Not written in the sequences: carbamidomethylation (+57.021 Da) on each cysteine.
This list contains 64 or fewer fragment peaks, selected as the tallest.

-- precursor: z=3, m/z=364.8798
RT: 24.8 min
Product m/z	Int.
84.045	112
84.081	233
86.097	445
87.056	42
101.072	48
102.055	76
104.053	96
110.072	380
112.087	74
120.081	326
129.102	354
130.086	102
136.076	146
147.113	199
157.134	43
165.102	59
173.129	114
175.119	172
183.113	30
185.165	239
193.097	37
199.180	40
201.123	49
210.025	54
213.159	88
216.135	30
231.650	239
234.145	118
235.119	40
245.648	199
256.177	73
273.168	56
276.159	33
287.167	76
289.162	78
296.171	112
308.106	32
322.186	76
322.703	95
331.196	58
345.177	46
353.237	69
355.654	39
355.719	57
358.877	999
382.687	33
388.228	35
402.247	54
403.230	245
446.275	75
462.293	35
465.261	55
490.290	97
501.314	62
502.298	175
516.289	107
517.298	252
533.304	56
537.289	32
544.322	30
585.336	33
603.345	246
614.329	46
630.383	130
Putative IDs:
1. RVPHTVLDR | 99%
Formula: C47H81N17O13
Calculated mass: 1091.6200 Da
Precursor error: -2.2 ppm
Share of listed intensity explained: 55%
Cleavages seen: 6 of 8
From protein: Centrosomal protein of 70 kDa (CEP70, Q8NHQ1)
Location: 203-211
Protein's organism: Homo sapiens
Measured neutral mass: 1091.618 Da
Fragment matches: {"175.119": "y1", "403.230": "y3", "502.298": "y4", "603.345": "y5", "256.177": "b2", "490.290": "b4", "245.648": "b4²⁺", "296.171": "b5²⁺", "402.247": "b7²⁺", "585.336": "y5-H2O", "120.081": "b2-NH3²⁺", "287.167": "b5-H2O²⁺", "462.293": "a4", "358.877": "prec-H2O³⁺", "173.129": "internal-TV-CO", "183.113": "internal-TV-H2O", "185.165": "internal-VL-CO", "201.123": "internal-TV", "213.159": "internal-VL", "235.119": "internal-PH", "86.097": "imm(L/I)", "110.072": "imm(H)", "112.087": "imm(R-NH3)"}

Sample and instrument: Species: Homo sapiens. Recorded for this sample: strain: HEK293T; material: cells; genotype: FLAG-KAP1 overexpression. Proteins were subjected to digestion with trypsin. These are HCD spectra acquired on Q Exactive.